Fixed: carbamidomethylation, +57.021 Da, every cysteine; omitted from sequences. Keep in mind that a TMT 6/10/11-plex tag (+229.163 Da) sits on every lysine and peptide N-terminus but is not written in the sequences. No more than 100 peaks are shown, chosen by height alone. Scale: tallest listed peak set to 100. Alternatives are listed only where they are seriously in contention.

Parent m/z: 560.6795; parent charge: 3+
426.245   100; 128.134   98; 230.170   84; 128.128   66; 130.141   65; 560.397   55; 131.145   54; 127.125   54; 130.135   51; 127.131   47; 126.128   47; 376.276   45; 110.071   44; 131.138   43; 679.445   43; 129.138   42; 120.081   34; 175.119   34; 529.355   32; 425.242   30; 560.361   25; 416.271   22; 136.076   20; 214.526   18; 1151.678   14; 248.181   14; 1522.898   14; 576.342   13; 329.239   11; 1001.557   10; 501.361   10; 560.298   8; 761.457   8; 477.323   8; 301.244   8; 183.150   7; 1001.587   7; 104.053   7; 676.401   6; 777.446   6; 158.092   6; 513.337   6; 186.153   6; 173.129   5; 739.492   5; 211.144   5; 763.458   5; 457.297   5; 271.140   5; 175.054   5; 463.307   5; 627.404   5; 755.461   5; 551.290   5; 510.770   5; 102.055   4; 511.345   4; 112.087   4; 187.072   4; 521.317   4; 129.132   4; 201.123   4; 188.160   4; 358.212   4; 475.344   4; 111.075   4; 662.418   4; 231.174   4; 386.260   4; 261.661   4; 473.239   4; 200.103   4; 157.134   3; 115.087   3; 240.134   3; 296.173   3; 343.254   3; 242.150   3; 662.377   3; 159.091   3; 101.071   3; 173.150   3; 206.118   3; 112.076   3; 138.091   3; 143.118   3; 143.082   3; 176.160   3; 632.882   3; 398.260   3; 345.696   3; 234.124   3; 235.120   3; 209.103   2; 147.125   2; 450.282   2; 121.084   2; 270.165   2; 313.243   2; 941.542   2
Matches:
#1 VSLPLFDFKR (confident)
Molecular formula: C75[13C]8H132N16[15N]2O18
Precursor error: -0.6 ppm
Matched intensity: 62%
Bond coverage: 6 of 9
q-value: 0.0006
Organism: Homo sapiens
Measured neutral mass: 1679.017 Da
Order not fixed by the main ion series: P4-L5, F6-D7, F8-K9
Annotated peaks: 128.134 [tag reporter], 230.170 [whole tag], 128.128 [tag reporter], 130.141 [tag reporter], 131.145 [tag reporter], 127.125 [tag reporter], 130.135 [tag reporter], 127.131 [tag reporter], 126.128 [tag reporter], 131.138 [tag reporter], 679.445 [y3], 129.138 [tag reporter], 120.081 [F immonium], 175.119 [y1], 529.355 [b3], 416.271 [b2], 1151.678 [y7], 576.342 [y7(2+)], 329.239 [b1], 501.361 [a3], 301.244 [a1], 1001.587 [b7], 676.401 [y9(2+)], 777.446 [y4-17], 158.092 [y1-17], 739.492 [b5], 511.345 [b3-18], 112.087 [R-17 immonium], 129.132 [tag reporter], 358.212 [internal PLF], 662.418 [y3-17], 231.174 [whole tag isotope], 473.239 [internal PLFD], 632.882 [y8(2+)], 398.260 [b2-18], 121.084 [F immonium isotope], 941.542 [y5]

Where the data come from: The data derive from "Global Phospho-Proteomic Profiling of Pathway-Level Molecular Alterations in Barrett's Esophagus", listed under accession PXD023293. Sample: Homo sapiens. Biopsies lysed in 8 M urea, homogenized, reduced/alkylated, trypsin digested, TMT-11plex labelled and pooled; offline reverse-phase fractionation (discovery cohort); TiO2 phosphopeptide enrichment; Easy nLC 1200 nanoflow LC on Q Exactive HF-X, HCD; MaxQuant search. The sample: material: esophageal biopsy; multiplexed: Barrett's esophagus, paired adjacent normal and non-Barrett's control biopsies. The proteins had been digested by trypsin. Instrument: Q Exactive HF-X. The peak lists were processed by MaxQuant, which moves fragments of known charge to their 1+ m/z.